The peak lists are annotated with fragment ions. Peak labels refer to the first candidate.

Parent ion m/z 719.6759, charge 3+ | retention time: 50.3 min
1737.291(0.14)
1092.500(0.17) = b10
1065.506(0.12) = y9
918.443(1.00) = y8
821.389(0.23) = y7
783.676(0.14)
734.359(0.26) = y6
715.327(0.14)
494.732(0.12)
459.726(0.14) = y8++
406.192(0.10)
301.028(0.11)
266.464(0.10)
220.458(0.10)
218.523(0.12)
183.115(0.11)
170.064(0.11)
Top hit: IEHNNPTATNFPSSC(+57.02)VNVR - low, 60% or other - low, 40%

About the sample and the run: The sample was taken from Sparus aurata. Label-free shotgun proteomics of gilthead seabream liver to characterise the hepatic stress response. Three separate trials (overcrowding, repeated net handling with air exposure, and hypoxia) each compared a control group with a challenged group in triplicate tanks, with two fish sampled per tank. The sample: material: liver; trial: net handling; time: 45 days. The protein sample was treated with trypsin for digestion. Run on Q Exactive.